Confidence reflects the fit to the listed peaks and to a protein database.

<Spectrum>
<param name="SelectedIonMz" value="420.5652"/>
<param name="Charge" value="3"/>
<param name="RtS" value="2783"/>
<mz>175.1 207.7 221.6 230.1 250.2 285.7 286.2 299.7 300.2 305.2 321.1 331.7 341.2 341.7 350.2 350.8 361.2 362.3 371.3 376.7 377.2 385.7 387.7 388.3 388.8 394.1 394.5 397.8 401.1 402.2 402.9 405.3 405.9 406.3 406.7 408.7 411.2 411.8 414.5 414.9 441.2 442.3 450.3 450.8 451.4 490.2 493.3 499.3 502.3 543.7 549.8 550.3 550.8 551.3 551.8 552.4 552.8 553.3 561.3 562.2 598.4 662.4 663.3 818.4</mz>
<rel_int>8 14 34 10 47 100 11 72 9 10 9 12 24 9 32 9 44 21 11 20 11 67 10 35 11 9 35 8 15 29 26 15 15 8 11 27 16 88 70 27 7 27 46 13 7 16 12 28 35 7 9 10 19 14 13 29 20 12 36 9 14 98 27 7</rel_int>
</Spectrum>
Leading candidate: [+304.2071]-HGVTAEWR [high]
Modified residues: a TMTpro tag on the N-terminus
Calculated mass: 1258.6743 Da
Mass error: -0.4 ppm
Share of listed intensity explained: 46%
From protein: Uncharacterized protein (KY5_6286, A0A291QIJ6)
Protein positions: 754-761
Protein's organism: Streptomyces formicae
Neutral mass: 1258.674 Da
Annotated peaks:
175.1 y1
361.2 y2
490.2 y3
561.3 y4
662.4 y5
331.7 y5^2
818.4 y7
442.3 b1
221.6 b1^2
499.3 b2
250.2 b2^2
598.4 b3
299.7 b3^2
350.2 b4^2
385.7 b5^2
450.3 b6^2
543.7 b7^2
441.2 b6-H2O^2
414.5 p-H2O^3
562.2 y4 M+1
663.3 y5 M+1

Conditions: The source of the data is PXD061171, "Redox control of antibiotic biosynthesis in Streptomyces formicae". The sample derives from Streptomyces formicae. Sample conditions: material: whole-cell biomass; medium: SFM agar; time: 5 days growth. Digestion of the proteins employed trypsin. MS/MS on Orbitrap Eclipse, fragmentation by CID. MS2 resolution: low (0.5 m/z tolerance).